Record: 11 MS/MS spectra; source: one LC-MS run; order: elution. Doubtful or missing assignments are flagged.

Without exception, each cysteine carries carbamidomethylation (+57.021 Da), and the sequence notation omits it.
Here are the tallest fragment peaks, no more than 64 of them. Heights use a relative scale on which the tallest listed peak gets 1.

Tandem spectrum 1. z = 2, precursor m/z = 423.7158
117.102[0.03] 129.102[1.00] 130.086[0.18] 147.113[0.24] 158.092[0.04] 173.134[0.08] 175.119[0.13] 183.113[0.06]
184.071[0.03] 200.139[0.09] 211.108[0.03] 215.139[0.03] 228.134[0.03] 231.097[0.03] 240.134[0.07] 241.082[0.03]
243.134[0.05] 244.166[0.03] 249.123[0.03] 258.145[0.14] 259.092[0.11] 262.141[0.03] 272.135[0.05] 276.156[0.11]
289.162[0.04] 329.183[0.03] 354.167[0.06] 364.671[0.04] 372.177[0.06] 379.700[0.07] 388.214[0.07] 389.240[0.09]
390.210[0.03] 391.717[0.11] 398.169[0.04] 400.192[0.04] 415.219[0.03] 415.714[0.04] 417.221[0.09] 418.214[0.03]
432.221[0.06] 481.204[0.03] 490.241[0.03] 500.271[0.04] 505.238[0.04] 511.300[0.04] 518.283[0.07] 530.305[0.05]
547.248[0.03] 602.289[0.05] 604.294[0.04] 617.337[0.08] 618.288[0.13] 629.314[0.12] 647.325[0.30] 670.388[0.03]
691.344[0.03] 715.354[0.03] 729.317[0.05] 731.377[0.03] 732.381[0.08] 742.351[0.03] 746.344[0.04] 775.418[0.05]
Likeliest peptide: NNSIQNR via the M+1 peak (fairly high, 90%) / AQEELEK (very low, 5%)
The evidence is split between these peptides.
Identified fragments (best match): 158.092 y1-NH3 | 175.119 y1 | 272.135 y2-NH3 | 289.162 y2 | 400.192 y3-NH3 | 417.221 y3 | 530.305 y4 | 617.337 y5 | 731.377 y6 | 732.381 y6 isotope

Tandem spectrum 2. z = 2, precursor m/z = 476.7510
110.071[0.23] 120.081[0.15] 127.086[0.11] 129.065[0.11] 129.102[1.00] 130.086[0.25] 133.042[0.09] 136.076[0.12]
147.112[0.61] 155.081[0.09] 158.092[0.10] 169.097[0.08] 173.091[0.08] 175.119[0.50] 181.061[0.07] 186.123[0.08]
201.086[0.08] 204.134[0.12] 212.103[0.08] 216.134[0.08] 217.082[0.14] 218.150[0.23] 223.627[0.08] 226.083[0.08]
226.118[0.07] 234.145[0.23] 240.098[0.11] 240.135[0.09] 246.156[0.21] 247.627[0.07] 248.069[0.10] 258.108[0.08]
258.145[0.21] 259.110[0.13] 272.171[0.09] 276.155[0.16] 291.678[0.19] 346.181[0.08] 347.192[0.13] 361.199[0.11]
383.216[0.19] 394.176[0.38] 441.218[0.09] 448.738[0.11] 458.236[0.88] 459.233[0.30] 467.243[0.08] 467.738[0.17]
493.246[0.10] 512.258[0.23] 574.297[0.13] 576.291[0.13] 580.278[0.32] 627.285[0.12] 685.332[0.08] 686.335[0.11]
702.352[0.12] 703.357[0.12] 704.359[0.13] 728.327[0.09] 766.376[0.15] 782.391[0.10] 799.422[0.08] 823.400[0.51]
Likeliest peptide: KGSVSVCSK via the M+1 peak (high, 99%)
Identified fragments: 129.102 y1-H2O | 130.086 y1-NH3 | 133.042 C(cam) immonium | 147.112 y1 | 169.097 b2-NH3 | 186.123 b2 | 216.134 y2-H2O | 234.145 y2 | 394.176 y3 | 467.243 precursor-H2O(2+) | 467.738 precursor-NH3(2+) | 493.246 y4 | 580.278 y5 | 766.376 y7 | 823.400 y8

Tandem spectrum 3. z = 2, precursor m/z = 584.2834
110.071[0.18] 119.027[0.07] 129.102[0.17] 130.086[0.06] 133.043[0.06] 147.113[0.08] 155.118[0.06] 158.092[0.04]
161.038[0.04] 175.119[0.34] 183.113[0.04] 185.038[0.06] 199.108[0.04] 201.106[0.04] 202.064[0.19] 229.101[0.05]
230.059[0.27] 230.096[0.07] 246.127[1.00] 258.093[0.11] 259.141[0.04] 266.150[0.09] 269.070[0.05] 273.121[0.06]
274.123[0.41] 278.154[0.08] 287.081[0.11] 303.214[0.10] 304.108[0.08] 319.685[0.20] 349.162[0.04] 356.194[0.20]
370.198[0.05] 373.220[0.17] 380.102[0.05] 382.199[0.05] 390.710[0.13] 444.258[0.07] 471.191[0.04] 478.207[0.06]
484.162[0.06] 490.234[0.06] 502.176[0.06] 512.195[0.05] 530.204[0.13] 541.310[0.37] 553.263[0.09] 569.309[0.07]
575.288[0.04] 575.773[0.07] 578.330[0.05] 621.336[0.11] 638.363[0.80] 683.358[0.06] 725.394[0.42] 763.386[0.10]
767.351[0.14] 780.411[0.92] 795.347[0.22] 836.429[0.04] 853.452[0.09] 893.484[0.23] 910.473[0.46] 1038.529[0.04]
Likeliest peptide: unassigned

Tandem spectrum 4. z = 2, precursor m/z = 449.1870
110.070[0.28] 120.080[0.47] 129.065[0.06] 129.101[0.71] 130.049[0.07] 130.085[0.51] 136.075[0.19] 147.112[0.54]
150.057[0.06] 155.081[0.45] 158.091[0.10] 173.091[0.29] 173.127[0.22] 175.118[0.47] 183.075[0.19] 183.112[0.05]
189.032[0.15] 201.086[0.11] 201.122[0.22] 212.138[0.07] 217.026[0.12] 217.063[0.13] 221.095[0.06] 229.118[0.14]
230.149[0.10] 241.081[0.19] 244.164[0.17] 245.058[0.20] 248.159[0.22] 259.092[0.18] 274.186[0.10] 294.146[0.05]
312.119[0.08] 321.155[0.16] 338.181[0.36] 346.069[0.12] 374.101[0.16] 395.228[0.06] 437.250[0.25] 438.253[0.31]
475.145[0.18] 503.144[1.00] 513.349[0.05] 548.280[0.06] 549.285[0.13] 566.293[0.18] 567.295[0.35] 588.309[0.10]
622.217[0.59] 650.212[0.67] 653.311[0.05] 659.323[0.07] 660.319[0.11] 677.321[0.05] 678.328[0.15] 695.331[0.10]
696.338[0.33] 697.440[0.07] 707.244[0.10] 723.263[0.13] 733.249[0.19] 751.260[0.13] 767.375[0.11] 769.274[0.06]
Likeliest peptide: M[Oxidation]D[Dehydrated]EEFTK (fairly high, 90%)
Identified fragments: 120.080 F immonium | 129.101 y1-H2O | 130.085 y1-NH3 | 147.112 y1 | 217.063 a2 | 230.149 y2-H2O | 245.058 b2 | 248.159 y2 | 374.101 b3 | 395.228 y3 | 475.145 a4 | 503.144 b4 | 622.217 a5 | 650.212 b5 | 653.311 y5 | 723.263 a6 | 733.249 b6-H2O | 751.260 b6

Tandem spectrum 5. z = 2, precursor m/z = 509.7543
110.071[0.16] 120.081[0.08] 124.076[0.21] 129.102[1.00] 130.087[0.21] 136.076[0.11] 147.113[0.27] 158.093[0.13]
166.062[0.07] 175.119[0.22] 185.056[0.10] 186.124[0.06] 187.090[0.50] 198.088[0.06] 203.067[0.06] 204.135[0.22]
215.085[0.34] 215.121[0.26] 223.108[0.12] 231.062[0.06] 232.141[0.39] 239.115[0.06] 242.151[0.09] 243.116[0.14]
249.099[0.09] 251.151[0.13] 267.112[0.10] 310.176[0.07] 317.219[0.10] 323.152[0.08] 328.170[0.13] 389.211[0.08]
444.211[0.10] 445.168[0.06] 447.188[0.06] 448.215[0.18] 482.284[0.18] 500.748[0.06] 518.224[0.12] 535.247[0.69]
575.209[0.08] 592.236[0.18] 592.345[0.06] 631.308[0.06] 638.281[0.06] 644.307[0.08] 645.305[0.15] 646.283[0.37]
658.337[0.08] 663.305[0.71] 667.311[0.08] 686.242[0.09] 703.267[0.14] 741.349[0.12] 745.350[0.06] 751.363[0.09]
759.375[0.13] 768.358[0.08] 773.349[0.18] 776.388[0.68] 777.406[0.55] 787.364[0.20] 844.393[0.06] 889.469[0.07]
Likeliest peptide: no reliable match

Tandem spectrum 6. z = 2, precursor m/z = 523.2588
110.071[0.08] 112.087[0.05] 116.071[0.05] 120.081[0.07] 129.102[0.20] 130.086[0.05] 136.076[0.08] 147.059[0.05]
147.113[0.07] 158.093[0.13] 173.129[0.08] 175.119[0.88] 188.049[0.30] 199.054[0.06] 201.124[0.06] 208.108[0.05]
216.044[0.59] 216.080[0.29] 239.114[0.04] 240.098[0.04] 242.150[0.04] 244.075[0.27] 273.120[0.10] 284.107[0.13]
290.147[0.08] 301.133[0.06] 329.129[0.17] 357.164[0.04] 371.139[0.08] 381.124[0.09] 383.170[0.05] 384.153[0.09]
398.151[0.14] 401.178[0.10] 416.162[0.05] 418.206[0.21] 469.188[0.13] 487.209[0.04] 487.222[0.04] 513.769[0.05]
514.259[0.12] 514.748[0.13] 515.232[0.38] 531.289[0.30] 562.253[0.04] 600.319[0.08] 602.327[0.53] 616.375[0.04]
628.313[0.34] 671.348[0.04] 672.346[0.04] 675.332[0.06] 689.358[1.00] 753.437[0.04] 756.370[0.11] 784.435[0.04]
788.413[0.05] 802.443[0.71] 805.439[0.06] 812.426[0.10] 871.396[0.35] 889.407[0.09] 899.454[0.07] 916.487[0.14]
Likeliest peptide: unknown

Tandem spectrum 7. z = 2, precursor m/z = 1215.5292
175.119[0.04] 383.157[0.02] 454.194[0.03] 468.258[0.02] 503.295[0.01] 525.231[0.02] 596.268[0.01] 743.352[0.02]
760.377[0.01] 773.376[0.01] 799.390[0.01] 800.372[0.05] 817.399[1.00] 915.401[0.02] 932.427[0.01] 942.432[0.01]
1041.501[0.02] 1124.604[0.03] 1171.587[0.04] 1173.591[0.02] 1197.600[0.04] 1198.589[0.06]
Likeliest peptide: AQ[Ammonia-loss]EAAAAAADGPPAADGEDGQDPHSK (very low, 35%)
Identified fragments: 383.157 b4 | 454.194 b5 | 468.258 y4 | 525.231 b6 | 596.268 b7

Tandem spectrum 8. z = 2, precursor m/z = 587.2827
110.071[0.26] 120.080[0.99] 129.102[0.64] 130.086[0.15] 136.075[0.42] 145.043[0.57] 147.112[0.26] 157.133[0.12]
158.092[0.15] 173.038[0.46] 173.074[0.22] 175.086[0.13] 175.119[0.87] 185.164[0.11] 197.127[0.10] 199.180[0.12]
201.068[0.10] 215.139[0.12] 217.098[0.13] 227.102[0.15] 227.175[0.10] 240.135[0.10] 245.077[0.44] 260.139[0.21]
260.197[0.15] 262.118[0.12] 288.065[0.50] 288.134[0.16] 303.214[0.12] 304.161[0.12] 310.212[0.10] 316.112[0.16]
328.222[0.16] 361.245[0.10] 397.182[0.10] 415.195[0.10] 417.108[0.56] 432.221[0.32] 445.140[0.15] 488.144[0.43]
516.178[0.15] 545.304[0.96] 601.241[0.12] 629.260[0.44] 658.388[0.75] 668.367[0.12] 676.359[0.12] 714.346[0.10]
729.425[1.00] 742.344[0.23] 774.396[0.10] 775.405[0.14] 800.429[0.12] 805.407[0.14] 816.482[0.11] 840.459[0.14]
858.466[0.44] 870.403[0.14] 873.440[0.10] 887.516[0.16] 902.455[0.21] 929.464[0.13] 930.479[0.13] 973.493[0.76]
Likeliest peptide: no reliable match

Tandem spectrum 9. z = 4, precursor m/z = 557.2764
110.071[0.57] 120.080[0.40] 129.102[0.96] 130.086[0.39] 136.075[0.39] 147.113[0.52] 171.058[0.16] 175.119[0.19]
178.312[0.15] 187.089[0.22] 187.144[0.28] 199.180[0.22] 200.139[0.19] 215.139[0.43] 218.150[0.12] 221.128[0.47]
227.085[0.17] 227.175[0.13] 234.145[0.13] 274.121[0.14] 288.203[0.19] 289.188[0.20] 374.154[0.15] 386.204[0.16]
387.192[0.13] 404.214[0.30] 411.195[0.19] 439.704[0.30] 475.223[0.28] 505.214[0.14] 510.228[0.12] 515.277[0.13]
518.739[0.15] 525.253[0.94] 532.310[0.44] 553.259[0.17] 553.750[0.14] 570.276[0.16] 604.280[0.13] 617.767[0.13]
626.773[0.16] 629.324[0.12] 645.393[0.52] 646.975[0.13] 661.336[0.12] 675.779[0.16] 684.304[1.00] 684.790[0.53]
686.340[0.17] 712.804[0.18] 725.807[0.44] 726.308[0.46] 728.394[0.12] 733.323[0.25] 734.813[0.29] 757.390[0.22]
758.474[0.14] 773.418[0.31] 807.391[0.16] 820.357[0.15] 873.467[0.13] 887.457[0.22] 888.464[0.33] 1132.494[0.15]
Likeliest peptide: unassigned

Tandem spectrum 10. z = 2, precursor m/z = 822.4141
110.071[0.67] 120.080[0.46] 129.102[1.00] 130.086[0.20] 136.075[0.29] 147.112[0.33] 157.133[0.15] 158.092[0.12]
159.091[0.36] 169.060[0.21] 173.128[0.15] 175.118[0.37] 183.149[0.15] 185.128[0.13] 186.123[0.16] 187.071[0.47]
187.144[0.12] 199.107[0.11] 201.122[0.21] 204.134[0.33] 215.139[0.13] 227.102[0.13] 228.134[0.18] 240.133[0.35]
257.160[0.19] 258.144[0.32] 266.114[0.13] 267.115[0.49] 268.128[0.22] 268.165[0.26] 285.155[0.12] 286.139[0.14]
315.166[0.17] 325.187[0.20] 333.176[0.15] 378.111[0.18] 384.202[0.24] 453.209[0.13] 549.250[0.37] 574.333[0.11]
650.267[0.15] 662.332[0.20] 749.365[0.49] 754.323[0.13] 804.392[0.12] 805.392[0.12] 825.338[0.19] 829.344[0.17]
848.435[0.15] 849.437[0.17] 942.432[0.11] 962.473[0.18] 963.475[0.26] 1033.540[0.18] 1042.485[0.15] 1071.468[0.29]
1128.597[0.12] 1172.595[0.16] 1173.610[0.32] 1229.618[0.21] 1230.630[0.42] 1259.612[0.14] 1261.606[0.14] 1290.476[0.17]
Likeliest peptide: EGVQGPLN[Deamidated]VSLSEEGK (medium, 70%) / EGVQGPLNVSLSEEGK via the M+1 peak (very low, 15%)
The extra dalton could be deamidation or an isotope peak.
Identified fragments (best match): 129.102 y1-H2O | 130.086 y1-NH3 | 147.112 y1 | 169.060 b2-H2O | 186.123 y2-H2O | 187.071 b2 | 204.134 y2 | 258.144 a3 | 268.128 b3-H2O | 268.165 int(GPL) | 285.155 int(GVQ) | 286.139 b3 | 315.166 y3-H2O | 333.176 y3 | 453.209 b5-H2O | 549.250 y5 | 662.332 y6 | 749.365 y7 | 848.435 y8

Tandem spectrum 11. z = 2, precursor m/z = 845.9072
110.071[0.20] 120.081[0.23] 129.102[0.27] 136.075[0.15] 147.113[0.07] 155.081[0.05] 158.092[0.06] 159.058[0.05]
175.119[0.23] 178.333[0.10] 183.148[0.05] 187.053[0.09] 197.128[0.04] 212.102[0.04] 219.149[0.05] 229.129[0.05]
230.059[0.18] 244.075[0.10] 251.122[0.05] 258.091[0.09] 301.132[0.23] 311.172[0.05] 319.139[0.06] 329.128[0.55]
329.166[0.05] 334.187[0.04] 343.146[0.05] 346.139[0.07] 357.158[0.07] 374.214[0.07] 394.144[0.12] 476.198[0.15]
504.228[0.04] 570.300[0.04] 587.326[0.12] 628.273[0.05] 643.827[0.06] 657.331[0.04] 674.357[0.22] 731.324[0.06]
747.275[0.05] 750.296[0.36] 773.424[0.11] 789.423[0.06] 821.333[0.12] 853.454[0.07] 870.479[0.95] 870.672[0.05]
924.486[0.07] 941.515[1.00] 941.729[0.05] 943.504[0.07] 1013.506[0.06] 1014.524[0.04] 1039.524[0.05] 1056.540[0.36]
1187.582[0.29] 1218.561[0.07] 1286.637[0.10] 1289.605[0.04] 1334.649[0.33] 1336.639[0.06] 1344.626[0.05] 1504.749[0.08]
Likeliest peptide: no peptide assigned

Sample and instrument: The sample was sourced from Homo sapiens. Conditions of this sample: strain: HEK293T; material: cells; genotype: overexpression of Flag-tagged Amuc_2172; treatment: bait: Flag-Amuc_2172; extract: anti-Flag immunoprecipitation. Enzyme used for proteolysis: trypsin. The measurements used Orbitrap Fusion Lumos as the mass spectrometer and HCD for fragmentation.